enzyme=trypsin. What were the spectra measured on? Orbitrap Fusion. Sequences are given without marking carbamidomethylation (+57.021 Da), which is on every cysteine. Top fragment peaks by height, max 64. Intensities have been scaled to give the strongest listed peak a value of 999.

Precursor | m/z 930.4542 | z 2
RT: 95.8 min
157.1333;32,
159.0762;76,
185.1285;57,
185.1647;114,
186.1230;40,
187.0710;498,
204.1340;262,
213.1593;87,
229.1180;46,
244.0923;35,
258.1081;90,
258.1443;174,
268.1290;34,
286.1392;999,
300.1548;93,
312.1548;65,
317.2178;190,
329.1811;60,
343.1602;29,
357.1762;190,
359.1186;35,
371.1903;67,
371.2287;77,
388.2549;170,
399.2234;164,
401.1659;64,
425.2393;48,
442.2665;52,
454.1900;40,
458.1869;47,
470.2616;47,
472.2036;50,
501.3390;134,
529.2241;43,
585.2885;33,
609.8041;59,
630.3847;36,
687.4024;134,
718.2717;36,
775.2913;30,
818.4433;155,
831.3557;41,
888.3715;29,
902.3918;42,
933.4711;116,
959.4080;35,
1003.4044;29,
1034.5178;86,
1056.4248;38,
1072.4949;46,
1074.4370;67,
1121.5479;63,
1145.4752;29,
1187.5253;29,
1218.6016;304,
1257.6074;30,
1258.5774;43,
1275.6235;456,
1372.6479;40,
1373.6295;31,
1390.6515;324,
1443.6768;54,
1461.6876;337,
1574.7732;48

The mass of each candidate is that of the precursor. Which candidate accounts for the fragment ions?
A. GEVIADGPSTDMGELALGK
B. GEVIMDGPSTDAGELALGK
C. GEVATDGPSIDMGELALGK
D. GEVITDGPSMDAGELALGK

(A)

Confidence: firm, 99%
Assigned peaks: 286.1392: b3 | 187.0710: b2 | 1275.6235: y13 | 1461.6876: y15 | 1390.6515: y14 | 1218.6016: y12 | 204.1340: y2 | 317.2178: y3 | 357.1762: IADG internal | 258.1443: a3 | 388.2549: y4 | 399.2234: b4 | 818.4433: y8 | 501.3390: y5 | 687.4024: y7 | 933.4711: y9 | 185.1647: VI-CO internal | 300.1548: IAD internal | 213.1593: VI internal | 1034.5178: y10 | 371.2287: y4-NH3 | 159.0762: a2 | 371.1903: GELA internal | 401.1659: PSTD internal | 1121.5479: y11 | 609.8041: y12 2+ | 185.1285: IA internal | 1443.6768: y15-H2O | 442.2665: a5 | 1574.7732: y16 | 470.2616: b5 | 229.1180: EV internal | 186.1230: y2-H2O | 1372.6479: y14-H2O | 630.3847: y6 | 244.0923: ADG internal | 268.1290: b3-H2O | 585.2885: b6 | 157.1333: IA-CO internal | 1373.6295: y14-NH3 | 1257.6074: y13-H2O | 343.1602: GPST internal